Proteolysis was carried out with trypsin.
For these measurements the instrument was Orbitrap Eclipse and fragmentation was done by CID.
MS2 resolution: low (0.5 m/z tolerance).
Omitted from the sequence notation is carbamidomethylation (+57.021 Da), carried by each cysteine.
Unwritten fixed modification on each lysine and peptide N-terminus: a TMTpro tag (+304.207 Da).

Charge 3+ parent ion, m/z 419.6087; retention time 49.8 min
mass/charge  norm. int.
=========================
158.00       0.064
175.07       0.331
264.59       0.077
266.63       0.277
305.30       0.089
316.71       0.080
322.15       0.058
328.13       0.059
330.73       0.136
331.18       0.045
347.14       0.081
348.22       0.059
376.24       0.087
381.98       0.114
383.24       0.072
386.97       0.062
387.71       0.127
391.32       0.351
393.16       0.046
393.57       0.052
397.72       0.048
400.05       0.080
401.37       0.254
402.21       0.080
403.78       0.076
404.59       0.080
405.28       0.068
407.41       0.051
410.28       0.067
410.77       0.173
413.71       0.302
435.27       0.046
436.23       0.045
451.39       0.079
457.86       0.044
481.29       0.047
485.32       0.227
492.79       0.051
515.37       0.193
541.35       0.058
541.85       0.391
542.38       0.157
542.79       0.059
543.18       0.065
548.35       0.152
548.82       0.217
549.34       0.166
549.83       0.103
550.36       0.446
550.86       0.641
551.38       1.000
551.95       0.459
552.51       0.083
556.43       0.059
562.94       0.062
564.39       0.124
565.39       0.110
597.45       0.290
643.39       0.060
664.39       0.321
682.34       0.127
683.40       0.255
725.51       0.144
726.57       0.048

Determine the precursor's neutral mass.
It is 1255.804 Da, since (m/z − 1.00728) × 3 gives that value.

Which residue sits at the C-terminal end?
That is arginine (R).

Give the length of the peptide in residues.
A total of 8 residues.

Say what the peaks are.
| m/z | ion |
|---|---|
| 175.07 | y1 +R |
| 401.37 | y3 +LL |
| 597.45 | y5 +PV |
| 725.51 | y6 +Q |
| 376.24 | b1 +A |
| 266.63 | b2++ +R |
| 330.73 | b3++ +Q |
| 485.32 | b6++ +PVL |
| 541.85 | b7++ +L |
| 515.37 | b2-NH3 |
| 643.39 | b3-NH3 |
| 413.71 | prec-H2O+++ |
| 402.21 | y3 13C |
| 726.57 | y6 13C |

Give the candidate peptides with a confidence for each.
ARQPVLLR, very high, 99%

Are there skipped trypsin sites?
Cleavage was missed after R2, for a total of 1.